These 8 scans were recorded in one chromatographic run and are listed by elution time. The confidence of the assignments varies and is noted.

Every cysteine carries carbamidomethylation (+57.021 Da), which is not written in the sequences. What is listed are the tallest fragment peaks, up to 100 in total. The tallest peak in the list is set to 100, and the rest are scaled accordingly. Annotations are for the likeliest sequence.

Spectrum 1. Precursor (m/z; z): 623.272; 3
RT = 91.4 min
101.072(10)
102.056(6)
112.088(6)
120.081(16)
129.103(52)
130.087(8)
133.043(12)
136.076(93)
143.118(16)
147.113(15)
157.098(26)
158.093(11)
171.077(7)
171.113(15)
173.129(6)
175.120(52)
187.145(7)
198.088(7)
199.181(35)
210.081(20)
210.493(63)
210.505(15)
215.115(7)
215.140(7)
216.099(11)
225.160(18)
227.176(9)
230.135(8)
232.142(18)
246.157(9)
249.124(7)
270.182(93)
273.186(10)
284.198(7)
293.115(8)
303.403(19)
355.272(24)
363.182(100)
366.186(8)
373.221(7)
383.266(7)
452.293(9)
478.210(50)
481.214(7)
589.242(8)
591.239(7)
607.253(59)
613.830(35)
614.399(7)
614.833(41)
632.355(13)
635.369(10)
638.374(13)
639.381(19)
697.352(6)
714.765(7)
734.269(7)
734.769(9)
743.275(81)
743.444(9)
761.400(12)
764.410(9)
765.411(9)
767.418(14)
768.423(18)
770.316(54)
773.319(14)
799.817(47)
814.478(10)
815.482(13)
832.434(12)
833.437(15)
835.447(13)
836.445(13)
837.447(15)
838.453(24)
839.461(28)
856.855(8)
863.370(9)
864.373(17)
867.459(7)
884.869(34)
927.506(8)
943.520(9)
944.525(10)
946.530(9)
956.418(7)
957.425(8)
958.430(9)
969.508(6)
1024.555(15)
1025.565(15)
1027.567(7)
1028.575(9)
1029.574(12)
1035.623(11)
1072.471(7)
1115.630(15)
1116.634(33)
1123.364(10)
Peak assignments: none
Candidates, best first: unassigned

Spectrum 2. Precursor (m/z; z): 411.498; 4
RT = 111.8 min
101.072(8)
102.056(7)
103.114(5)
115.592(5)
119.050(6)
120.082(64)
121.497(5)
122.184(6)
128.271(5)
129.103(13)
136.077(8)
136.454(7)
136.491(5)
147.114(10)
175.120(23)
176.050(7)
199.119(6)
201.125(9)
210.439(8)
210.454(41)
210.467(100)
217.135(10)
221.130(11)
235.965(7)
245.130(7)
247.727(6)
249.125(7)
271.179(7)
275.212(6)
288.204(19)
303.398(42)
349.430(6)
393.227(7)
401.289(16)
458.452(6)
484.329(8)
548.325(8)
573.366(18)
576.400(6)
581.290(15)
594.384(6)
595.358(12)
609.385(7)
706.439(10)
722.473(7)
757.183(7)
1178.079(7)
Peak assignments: 101.072 (Imm-Q) | 120.082 (Imm-F) | 175.120 (y1+) | 271.179 (y2-NH3+) | 288.204 (y2+) | 401.289 (y3+) | 484.329 (y4-CH4SO+) | 548.325 (y4+) | 609.385 (b5+) | 722.473 (b6+)
Candidates, best first:
1. KRIPNIPFQM(ox)LLR via the M+1 peak, 99%
Mods: oxidation on M10
Molecular formula: C75H128N22O17S
Matched intensity: 27%
Bond coverage: 6 of 12

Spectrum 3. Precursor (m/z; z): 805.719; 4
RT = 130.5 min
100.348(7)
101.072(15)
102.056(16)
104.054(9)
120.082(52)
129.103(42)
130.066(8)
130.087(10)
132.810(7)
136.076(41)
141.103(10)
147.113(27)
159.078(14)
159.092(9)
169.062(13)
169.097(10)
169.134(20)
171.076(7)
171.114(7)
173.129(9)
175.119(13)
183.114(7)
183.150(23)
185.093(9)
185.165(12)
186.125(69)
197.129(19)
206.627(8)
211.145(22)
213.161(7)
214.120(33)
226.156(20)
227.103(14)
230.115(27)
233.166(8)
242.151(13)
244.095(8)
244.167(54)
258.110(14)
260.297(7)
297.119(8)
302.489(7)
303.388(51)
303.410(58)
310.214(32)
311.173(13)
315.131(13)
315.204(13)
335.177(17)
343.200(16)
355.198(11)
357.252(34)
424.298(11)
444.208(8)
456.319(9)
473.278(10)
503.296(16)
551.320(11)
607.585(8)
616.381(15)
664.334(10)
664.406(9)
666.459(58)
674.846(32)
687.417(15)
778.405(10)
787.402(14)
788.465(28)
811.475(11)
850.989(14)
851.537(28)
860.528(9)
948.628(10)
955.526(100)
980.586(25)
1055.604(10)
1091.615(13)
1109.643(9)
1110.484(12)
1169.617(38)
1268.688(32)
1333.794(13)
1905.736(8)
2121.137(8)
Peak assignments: 101.072 (Imm-Q) | 102.056 (Imm-E) | 120.082 (Imm-F) | 129.103 (y1-H2O+) | 130.087 (y1-NH3+) | 136.076 (Imm-Y) | 147.113 (y1+) | 186.125 (a2+) | 214.120 (b2+) | 226.156 (y2-H2O+) | 244.167 (y2+) | 297.119 (internal-QEG-H2O) | 310.214 (internal-PLV) | 311.173 (b3+) | 315.131 (internal-QEG) | 355.198 (internal-PKE) | 357.252 (y3+) | 456.319 (y4+) | 551.320 (internal-PVPKE) | 664.406 (internal-PKEPLV) | 666.459 (y6+) | 851.537 (y8+) | 980.586 (y9+) | 1055.604 (b19++) | 1091.615 (y10-NH3+) | 1333.794 (b12+)
Candidates, best first:
1. NVPVPKEPLVFLKPTSSYLQEGQPIVLPK via the M+2 peak, 90%
Mods: none
Molecular formula: C152H245N35O41
Matched intensity: 42%
Bond coverage: 11 of 28

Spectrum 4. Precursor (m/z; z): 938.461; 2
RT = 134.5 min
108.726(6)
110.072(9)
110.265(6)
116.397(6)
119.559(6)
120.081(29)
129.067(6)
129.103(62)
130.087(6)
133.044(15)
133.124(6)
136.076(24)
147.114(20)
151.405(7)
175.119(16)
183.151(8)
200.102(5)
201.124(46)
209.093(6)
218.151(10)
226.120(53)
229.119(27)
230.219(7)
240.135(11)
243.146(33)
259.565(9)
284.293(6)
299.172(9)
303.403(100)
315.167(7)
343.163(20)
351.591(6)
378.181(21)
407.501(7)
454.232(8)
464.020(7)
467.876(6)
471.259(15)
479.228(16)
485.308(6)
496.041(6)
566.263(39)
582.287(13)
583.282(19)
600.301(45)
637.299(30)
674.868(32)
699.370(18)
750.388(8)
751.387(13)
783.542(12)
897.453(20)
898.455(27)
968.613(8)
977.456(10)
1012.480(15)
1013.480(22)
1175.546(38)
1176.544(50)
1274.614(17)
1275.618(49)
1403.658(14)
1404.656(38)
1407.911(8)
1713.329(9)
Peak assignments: 120.081 (Imm-F) | 129.103 (y1-H2O+) | 130.087 (y1-NH3+) | 133.044 (Imm-C(cam)) | 136.076 (Imm-Y) | 147.114 (y1+) | 201.124 (a2+) | 218.151 (y2+) | 229.119 (b2+) | 243.146 (internal-NK) | 315.167 (a3+) | 343.163 (b3+) | 378.181 (y3+) | 454.232 (b4-NH3+) | 471.259 (b4+) | 479.228 (y4+) | 566.263 (y5+) | 582.287 (b5-H2O+) | 600.301 (b5+) | 637.299 (y6+) | 699.370 (b6+) | 750.388 (y7+) | 751.387 (y7+ iso1) | 897.453 (y8+) | 898.455 (y8+ iso1) | 977.456 (b8+) | 1012.480 (y9+) | 1013.480 (y9+ iso1) | 1175.546 (y10+) | 1176.544 (y10+ iso1) | 1274.614 (y11+) | 1275.618 (y11+ iso1) | 1403.658 (y12+) | 1404.656 (y12+ iso1)
Candidates, best first:
1. DLNKEVYDFLASTCAK via the M+2 peak, 99%
Mods: only the fixed ones
Molecular formula: C82H128N20O28S
Matched intensity: 67%
Bond coverage: 14 of 15
Species: Drosophila melanogaster

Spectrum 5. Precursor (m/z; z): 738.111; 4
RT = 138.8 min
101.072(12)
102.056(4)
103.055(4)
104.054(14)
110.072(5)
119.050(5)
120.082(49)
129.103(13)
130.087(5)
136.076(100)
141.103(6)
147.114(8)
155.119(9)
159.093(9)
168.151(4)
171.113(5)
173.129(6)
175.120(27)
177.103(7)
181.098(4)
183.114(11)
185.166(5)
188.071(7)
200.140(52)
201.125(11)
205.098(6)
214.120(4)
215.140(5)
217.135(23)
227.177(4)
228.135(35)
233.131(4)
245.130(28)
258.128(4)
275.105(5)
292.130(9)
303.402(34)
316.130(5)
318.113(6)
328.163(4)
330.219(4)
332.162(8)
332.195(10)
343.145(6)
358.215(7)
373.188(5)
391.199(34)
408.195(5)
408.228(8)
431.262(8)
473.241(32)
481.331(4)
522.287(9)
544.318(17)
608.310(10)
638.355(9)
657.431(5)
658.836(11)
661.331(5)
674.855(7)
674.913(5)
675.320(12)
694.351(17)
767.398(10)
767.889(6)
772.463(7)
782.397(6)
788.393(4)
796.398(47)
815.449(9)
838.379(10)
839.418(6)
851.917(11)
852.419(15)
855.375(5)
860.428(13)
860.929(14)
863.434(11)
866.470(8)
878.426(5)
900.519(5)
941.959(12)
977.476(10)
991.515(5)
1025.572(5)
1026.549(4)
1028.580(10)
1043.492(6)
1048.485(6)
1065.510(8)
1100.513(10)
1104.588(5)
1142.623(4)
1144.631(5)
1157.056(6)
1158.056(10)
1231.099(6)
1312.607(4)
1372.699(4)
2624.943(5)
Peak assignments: 101.072 (Imm-Q) | 104.054 (Imm-M) | 120.082 (Imm-F) | 136.076 (Imm-Y) | 171.113 (internal-AV) | 175.120 (y1+) | 177.103 (internal-GF-CO) | 200.140 (a2+) | 205.098 (internal-GF) | 217.135 (internal-PF-CO) | 228.135 (b2+) | 245.130 (internal-PF) | 292.130 (internal-YQ) | 318.113 (internal-DMA) | 358.215 (internal-PFI) | 373.188 (b3-H2O+) | 391.199 (b3+) | 408.195 (internal-YPF) | 408.228 (y7++) | 473.241 (internal-PFID) | 522.287 (y9++) | 544.318 (y5+) | 608.310 (y11++) | 658.836 (y12++) | 675.320 (internal-PFIDMA) | 694.351 (y13++) | 767.889 (y14++) | 796.398 (y15++) | 815.449 (y7+) | 851.917 (y16-NH3++) | 852.419 (y16-NH3++ iso1) | 860.428 (y16++) | 860.929 (y16++ iso1) | 863.434 (b7+) | 941.959 (y17++) | 977.476 (y18++) | 1048.485 (b9-NH3+) | 1065.510 (b9+) | 1100.513 (y20++) | 1157.056 (y21++)
Candidates, best first:
1. NLYPFIDMAYQGFATGDIDRDAQAVR via the M+2 peak, 99%
Mods: none
Molecular formula: C131H195N35O41S
Matched intensity: 65%
Bond coverage: 17 of 25

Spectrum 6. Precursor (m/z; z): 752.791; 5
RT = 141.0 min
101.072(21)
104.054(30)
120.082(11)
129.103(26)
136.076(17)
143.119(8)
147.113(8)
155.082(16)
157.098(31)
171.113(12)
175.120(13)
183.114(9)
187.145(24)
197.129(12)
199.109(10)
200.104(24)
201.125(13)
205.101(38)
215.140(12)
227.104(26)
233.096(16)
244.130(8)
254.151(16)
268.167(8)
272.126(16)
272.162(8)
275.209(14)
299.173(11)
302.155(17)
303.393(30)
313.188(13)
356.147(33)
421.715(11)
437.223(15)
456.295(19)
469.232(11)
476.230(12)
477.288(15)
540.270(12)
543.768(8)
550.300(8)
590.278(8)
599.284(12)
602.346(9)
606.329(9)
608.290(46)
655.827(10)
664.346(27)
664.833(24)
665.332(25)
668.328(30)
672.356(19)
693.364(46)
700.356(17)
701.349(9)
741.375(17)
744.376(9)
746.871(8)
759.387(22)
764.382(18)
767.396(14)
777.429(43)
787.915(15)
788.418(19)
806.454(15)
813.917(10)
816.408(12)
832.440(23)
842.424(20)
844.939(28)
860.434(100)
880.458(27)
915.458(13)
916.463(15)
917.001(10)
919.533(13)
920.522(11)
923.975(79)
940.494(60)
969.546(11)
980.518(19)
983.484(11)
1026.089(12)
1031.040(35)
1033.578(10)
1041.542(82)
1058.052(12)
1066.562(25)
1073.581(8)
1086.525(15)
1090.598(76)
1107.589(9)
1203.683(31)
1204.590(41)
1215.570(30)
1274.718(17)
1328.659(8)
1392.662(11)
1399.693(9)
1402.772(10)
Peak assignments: 101.072 (Imm-Q) | 104.054 (Imm-M) | 129.103 (y1-H2O+) | 143.119 (internal-VA-CO) | 147.113 (y1+) | 171.113 (internal-VA) | 183.114 (internal-IS-H2O) | 187.145 (internal-TI-CO) | 197.129 (internal-PV) | 199.109 (internal-TP) | 200.104 (internal-AQ) | 201.125 (internal-IS) | 205.101 (a2+) | 215.140 (internal-TI) | 227.104 (internal-PE) | 233.096 (b2+) | 254.151 (internal-VAT-H2O) | 272.162 (internal-VAT) | 275.209 (y2+) | 299.173 (internal-AQV) | 313.188 (internal-IAQ) | 356.147 (internal-PEE) | 421.715 (b8-H2O++) | 469.232 (internal-PEEI) | 476.230 (b4+) | 477.288 (y4+) | 540.270 (internal-PEEIA) | 543.768 (b10++) | 599.284 (b11-H2O++) | 602.346 (y11++) | 606.329 (y5+) | 608.290 (b11++) | 655.827 (b12-H2O++) | 664.833 (b12++) | 665.332 (b12++ iso1) | 668.328 (internal-PEEIAQ) | 672.356 (b6+) | 693.364 (y6+) | 700.356 (b13++) | 741.375 (b7-H2O+) | 759.387 (b7+) | 764.382 (b14++) | 787.915 (y15++) | 788.418 (y15++ iso1) | 806.454 (y7+) | 813.917 (b15++) | 832.440 (a8+) | 842.424 (b8-H2O+) | 844.939 (y16++) | 860.434 (b8+) | 880.458 (y17++) | 915.458 (y18-NH3++) | 919.533 (y8+) | 923.975 (y18++) | 980.518 (y19++) | 1031.040 (y20++) | 1033.578 (y9+) | 1058.052 (y21-NH3++) | 1066.562 (y21++) | 1073.581 (y10-NH3+) | 1086.525 (b10+) | 1090.598 (y10+) | 1107.589 (y22-NH3++) | 1203.683 (y11+) | 1215.570 (b11+) | 1274.718 (y12+) | 1328.659 (b12+) | 1399.693 (b13+) | 1402.772 (y13+)
Candidates, best first:
1. TMSRPVSTPEEIAQVATISANGDQAIGNLISEAMKK via the M+2 peak, 99%
Mods: none
Molecular formula: C158H269N45O56S2
Matched intensity: 70%
Bond coverage: 29 of 35
Species: Drosophila melanogaster

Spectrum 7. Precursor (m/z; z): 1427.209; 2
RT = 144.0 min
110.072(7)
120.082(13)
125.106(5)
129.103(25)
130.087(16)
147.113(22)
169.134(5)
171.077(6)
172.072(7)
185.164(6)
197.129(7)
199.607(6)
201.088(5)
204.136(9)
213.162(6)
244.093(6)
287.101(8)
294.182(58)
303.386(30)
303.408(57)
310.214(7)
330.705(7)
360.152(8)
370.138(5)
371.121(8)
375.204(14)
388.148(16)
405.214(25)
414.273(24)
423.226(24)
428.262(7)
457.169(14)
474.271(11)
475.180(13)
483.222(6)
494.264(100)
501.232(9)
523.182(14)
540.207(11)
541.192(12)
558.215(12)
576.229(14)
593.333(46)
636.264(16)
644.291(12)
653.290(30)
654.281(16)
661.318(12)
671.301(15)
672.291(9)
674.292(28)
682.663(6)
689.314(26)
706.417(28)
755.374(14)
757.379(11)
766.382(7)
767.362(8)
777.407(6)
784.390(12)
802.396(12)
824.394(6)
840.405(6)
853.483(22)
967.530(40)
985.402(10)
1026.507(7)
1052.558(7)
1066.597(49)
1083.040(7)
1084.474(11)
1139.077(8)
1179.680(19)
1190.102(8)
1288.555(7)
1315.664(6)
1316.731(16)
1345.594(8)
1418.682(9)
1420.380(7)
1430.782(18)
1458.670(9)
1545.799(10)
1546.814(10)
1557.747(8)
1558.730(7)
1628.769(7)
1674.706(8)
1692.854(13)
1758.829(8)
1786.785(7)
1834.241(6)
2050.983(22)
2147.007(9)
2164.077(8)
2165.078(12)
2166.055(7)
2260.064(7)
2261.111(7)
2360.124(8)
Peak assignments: 110.072 (Imm-H) | 120.082 (Imm-F) | 129.103 (y1-H2O+) | 130.087 (y1-NH3+) | 147.113 (y1+) | 171.077 (b2-H2O+) | 172.072 (internal-NG) | 185.164 (internal-IV-CO) | 201.088 (internal-AE) | 213.162 (internal-IV) | 244.093 (internal-GGE) | 287.101 (internal-NGD) | 294.182 (y2+) | 360.152 (b4+) | 375.204 (internal-NFL) | 388.148 (internal-TNGD) | 405.214 (y3-H2O+) | 423.226 (y3+) | 457.169 (b5-H2O+) | 474.271 (internal-IVNF) | 475.180 (b5+) | 494.264 (y4+) | 558.215 (b6-H2O+) | 576.229 (b6+) | 593.333 (y5+) | 661.318 (a7+) | 671.301 (b7-H2O+) | 672.291 (b7-NH3+) | 689.314 (b7+) | 706.417 (y6+) | 784.390 (b8-H2O+) | 802.396 (b8+) | 853.483 (y7+) | 967.530 (y8+) | 1066.597 (y9+) | 1139.077 (y20++) | 1179.680 (y10+) | 1316.731 (y11+) | 1430.782 (y12+) | 1545.799 (y13+) | 1546.814 (y13+ iso1) | 1786.785 (b17+) | 2050.983 (y18+) | 2164.077 (y19+) | 2165.078 (y19+ iso1) | 2260.064 (b21+)
Candidates, best first:
1. STNGDTLLGGEDFDNHIVNFLVAEFK via the M+1 peak, 90%
Mods: none
Molecular formula: C127H190N32O43
Matched intensity: 59%
Bond coverage: 18 of 25
Species: Drosophila melanogaster

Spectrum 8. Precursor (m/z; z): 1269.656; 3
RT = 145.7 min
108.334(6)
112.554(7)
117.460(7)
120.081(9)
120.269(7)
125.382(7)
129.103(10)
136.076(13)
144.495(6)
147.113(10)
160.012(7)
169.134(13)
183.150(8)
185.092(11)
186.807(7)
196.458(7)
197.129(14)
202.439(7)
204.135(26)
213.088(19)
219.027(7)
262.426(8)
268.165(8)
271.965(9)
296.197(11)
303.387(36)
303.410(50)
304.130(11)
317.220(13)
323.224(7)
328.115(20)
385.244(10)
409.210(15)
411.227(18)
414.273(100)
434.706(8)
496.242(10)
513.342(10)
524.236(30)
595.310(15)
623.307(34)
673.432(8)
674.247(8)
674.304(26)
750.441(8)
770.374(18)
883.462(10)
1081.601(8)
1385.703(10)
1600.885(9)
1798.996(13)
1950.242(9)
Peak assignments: 120.081 (Imm-F) | 129.103 (y1-H2O+) | 136.076 (Imm-Y) | 147.113 (y1+) | 169.134 (internal-PV-CO) | 185.092 (a2+) | 197.129 (internal-PV) | 204.135 (y2+) | 213.088 (b2+) | 268.165 (internal-PVA) | 296.197 (internal-PVV) | 317.220 (y3+) | 328.115 (b3+) | 409.210 (internal-PDPV) | 411.227 (internal-DPVV) | 414.273 (y4+) | 496.242 (a5+) | 513.342 (y5+) | 524.236 (b5+) | 595.310 (a6+) | 623.307 (b6+) | 770.374 (b7+) | 883.462 (b8+)
Candidates, best first:
1. DPDPVVFLENELVYGTAFPVADN(deam)VADKDFLVPIGK via the M+2 peak, 40%
2. DPDPVVFLEN(deam)ELVYGTAFPVADNVADKDFLVPIGK via the M+2 peak, 35%
3. DPDPVVFLENELVYGTAFPVADNVADKDFLVPIGK via the M+3 peak, 15%
A deamidated peptide is hard to tell from a heavier isotope of the unmodified one.
Species: Drosophila melanogaster

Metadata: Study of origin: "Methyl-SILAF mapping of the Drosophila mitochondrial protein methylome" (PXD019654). The sample analysed here came from Drosophila melanogaster. The digestion used trypsin. Acquired with HCD fragmentation.